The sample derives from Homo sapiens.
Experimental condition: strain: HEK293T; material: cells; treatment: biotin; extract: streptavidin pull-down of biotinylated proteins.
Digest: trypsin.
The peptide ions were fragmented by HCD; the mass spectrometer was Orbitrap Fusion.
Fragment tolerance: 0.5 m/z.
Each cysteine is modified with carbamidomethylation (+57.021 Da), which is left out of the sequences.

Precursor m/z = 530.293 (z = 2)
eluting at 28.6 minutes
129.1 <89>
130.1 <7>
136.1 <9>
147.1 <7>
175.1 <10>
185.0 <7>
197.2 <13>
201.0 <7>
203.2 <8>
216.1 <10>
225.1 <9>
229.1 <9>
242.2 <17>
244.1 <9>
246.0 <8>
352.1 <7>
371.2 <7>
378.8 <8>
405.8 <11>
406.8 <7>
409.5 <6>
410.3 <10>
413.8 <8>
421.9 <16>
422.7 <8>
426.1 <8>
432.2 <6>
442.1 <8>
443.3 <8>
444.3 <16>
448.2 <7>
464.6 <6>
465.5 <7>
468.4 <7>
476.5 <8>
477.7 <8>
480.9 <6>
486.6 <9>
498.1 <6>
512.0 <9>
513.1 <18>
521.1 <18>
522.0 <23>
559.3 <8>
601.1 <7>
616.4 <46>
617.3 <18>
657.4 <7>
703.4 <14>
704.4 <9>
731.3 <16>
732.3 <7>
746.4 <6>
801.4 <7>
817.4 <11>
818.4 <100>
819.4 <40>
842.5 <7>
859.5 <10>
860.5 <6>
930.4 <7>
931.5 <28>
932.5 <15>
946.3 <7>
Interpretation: KLEDEAARK - 95%
Mods: none | Formula: C44H78N14O16 | Calculated monoisotopic mass: 1058.5720 Da | Matched intensity: 40% | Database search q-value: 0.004 | Neutral mass: 1058.571 Da | Order taken from the database: D4-R8
Ions assigned: 129.1 (y1-H2O) | 147.1 (y1) | 225.1 (b2-NH3) | 242.2 (b2) | 371.2 (b3) | 468.4 (b4-H2O) | 521.1 (p-H2O++) | 801.4 (y7-NH3) | 818.4 (y7) | 819.4 (y7 isotope) | 931.5 (y8) | 932.5 (y8 isotope)